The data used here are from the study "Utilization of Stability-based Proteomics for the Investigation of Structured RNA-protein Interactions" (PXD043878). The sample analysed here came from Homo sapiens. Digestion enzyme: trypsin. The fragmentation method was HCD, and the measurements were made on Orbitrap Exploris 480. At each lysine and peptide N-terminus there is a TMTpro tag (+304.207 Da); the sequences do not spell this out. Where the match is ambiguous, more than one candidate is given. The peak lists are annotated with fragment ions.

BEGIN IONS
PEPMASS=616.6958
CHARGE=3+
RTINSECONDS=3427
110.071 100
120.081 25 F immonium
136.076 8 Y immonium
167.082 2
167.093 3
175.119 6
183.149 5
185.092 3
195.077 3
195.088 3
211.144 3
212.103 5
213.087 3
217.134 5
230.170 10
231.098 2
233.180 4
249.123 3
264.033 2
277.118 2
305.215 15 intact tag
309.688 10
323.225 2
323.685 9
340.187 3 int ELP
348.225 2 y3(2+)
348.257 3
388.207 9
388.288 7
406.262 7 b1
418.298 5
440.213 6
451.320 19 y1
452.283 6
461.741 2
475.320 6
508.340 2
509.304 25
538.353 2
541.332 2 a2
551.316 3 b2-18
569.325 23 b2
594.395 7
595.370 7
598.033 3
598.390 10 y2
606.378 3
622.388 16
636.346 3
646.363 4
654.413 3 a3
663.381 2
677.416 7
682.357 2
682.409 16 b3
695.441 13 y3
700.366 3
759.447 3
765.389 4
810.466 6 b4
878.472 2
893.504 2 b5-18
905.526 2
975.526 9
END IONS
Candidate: TYIQTELPFK [99%]
Modifications: only the fixed ones | Chemical formula: C75[13C]14H140N14[15N]4O23 | Error: -1.8 ppm | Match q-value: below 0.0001 | Observed mass: 1847.066 Da | Order not fixed by the main ion series: T5-L7